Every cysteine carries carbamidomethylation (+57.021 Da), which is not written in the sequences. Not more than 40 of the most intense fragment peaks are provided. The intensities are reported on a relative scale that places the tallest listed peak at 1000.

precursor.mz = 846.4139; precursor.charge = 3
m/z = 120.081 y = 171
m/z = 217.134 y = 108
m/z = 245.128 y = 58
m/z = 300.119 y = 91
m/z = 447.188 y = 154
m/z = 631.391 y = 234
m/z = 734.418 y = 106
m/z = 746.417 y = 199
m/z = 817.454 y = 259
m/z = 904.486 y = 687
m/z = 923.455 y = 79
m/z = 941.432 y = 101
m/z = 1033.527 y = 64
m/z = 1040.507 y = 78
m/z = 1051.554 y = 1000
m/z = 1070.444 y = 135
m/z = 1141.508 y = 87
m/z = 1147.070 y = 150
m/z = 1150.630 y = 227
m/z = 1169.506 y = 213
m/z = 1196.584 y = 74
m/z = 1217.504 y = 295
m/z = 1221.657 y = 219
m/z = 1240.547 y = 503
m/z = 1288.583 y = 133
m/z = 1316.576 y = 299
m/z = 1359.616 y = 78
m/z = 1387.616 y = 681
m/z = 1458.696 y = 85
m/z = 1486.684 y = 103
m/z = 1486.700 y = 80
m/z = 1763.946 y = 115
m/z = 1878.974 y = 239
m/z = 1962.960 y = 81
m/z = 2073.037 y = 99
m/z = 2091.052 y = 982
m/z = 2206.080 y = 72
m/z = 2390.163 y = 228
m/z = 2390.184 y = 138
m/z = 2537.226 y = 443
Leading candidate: FPSDPDDRSEAVAVFSADTLNRK
Confidence: 99%
Modifications: none; Molecular formula: C109H169N31O39; Monoisotopic mass: 2536.2194 Da; Intensity explained: 79%; Species: Trichoplusia ni; Neutral mass: 2536.220 Da
Marked peaks: 1051.55 is y_9, 2091.05 is y_19, 904.49 is y_8, 1387.62 is b_13, 2537.23 is p, 1316.58 is b_12, 1217.50 is b_11, 817.45 is y_7, 1878.97 is y_17, 631.39 is y_5, 2390.16 is y_22, 1150.63 is y_10, 1221.66 is y_11, 746.42 is y_6, 120.08 is Imm-F, 447.19 is b_4, 1288.58 is a_12, 1763.95 is y_16, 217.13 is a_2, 1486.68 is b_14, 2073.04 is y_19-H2O, 300.12 is internal-PSD, 1458.70 is a_14, 1359.62 is a_13, 2206.08 is y_20, 245.13 is b_2

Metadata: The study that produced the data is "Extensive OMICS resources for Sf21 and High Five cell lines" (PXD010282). Species listed for the study: Spodoptera frugiperda and Trichoplusia ni. Sample details: strain: High Five; material: cells; extract: tryptic peptides, high pH reversed-phase prefractionated; method: MaxQuant Andromeda peak list, HCD FTMS. The proteins had been digested by trypsin. Multiply charged fragments may be listed at their singly charged m/z, since the data were charge-deconvoluted.